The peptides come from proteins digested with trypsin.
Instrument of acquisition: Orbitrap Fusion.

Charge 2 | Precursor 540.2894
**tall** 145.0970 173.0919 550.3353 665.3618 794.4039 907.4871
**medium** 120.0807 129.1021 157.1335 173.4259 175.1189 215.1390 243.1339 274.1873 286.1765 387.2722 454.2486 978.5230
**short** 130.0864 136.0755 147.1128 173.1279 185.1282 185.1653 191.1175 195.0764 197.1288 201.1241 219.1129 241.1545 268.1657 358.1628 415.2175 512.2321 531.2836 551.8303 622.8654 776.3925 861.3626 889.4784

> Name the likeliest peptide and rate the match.
TALEDYLVR (confidence 0.99)

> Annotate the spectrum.
imm(Y)	136.0755
a2	145.0970
int(AL-CO)	157.1335
b2	173.0919
y1	175.1189
int(AL)	185.1282
int(LE-CO)	215.1390
int(LE)	243.1339
b3-H2O	268.1657
y2	274.1873
b3	286.1765
int(LED)	358.1628
y3	387.2722
b4	415.2175
y7^2	454.2486
b5-H2O	512.2321
p-H2O^2	531.2836
y4	550.3353
y5	665.3618
y6-H2O	776.3925
y6	794.4039
y7-H2O	889.4784
y7	907.4871
y8	978.5230

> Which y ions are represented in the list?
y1, y2, y3, y4, y5, y6, y7 and y8.

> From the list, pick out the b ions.
b2, b3 and b4.